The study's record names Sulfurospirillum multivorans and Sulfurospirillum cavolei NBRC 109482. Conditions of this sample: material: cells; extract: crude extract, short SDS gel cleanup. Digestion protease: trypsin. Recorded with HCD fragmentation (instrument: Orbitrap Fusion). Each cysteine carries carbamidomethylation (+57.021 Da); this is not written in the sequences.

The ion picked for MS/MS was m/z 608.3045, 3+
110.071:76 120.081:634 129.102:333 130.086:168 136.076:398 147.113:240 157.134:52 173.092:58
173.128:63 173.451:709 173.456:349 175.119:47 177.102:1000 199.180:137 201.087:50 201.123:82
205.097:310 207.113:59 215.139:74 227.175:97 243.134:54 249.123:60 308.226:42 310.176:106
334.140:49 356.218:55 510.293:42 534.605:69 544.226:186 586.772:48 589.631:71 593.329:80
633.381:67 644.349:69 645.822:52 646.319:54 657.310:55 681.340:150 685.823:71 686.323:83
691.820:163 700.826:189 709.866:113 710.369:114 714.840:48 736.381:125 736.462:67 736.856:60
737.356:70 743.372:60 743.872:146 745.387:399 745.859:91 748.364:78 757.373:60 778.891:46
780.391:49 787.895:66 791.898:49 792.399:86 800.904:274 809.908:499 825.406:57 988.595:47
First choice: GFEAMTGLIELISLYK, carrying a calcium ion in place of two protons (+37.947 Da) at an undetermined site, probability 0.90
Precursor neutral mass: 1821.892 Da
Assigned peaks: 177.10 a2, 120.08 immonium F, 809.91 y14^2+, 745.39 y13^2+, 136.08 immonium Y, 129.10 y1-H2O, 205.10 b2, 800.90 y14-H2O^2+, 147.11 y1, 130.09 y1-NH3, 199.18 internal-LI-CO, 736.38 y13-H2O^2+, 710.37 y12^2+ M+1, 709.87 y12^2+, 310.18 y2, 227.18 internal-LI, 201.12 internal-IS, 644.35 y11^2+, 736.46 y6, 173.13 internal-IS-CO, 173.09 internal-EA-CO, 201.09 internal-EA, 334.14 b3, 510.29 y4